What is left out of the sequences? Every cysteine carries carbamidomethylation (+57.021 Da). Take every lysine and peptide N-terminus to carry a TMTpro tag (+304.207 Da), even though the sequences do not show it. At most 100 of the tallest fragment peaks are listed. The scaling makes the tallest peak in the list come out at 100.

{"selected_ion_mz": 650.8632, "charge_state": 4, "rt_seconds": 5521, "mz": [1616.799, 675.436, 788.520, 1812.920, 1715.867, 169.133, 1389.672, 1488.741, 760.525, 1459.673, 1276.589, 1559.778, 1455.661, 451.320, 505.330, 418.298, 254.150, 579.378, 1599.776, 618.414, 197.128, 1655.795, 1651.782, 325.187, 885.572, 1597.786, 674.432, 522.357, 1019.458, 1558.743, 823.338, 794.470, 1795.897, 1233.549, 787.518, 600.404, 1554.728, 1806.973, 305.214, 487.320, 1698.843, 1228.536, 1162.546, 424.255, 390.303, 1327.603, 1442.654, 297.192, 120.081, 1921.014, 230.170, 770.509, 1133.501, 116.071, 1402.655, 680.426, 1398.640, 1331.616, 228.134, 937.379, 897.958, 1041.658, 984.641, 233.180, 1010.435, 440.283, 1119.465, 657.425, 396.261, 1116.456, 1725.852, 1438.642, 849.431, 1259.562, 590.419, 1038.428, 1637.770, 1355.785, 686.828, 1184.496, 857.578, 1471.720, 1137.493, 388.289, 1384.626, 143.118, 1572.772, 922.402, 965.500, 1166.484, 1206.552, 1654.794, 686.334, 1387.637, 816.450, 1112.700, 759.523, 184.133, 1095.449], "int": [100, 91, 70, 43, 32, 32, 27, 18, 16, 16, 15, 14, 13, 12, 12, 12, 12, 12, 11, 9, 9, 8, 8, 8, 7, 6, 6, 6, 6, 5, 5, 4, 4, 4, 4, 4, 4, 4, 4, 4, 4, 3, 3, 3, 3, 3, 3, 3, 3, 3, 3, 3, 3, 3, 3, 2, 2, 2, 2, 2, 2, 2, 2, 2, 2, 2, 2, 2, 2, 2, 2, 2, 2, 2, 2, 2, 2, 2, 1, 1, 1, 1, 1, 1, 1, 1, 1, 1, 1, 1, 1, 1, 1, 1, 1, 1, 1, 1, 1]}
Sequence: ISLGLPVGAVINCADNTGAK plus a sodium ion in place of a proton (+21.982 Da), site not determined (0.90)
From protein: Large ribosomal subunit protein uL14 (Rpl23, P62832); Observed mass: 2599.424 Da
Peak annotations: 169.133 = internal-PV-CO; 197.128 = internal-PV; 228.134 = internal-IN; 254.150 = internal-PVG; 305.214 = intact tag; 325.187 = internal-PVGA; 390.303 = a1; 418.298 = b1; 424.255 = internal-PVGAV; 451.320 = y1; 487.320 = b2-H2O; 505.330 = b2; 522.357 = y2; 579.378 = y3; 590.419 = a3; 600.404 = b3-H2O; 618.414 = b3; 657.425 = b4-H2O; 675.436 = b4; 680.426 = y4; 686.334 = y10-H2O(2+); 686.828 = y10-NH3(2+); 760.525 = a5; 770.509 = b5-H2O; 788.520 = b5; 794.470 = y5; 849.431 = y14-H2O(2+); 857.578 = a6; 885.572 = b6; 897.958 = y15-H2O(2+); 984.641 = b7; 1041.658 = b8; 1112.700 = b9; 1162.546 = y8; 1259.562 = y9-NH3; 1276.589 = y9; 1389.672 = y10; 1471.720 = y11-NH3; 1488.741 = y11; 1559.778 = y12; 1599.776 = y13-NH3; 1616.799 = y13; 1698.843 = y14-NH3; 1715.867 = y14; 1795.897 = y15-NH3; 1806.973 = b15; 1812.920 = y15; 1921.014 = b16

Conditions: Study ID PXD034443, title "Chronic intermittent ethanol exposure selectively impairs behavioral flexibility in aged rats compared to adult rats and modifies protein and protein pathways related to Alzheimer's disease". The sample originates from Rattus norvegicus. Conditions of this sample: material: hippocampus; time: aged (70 weeks old at start); tmt mix: ethanol gavage and water gavage rats; fraction: 5. Digestion: trypsin. Data acquired on Q Exactive HF.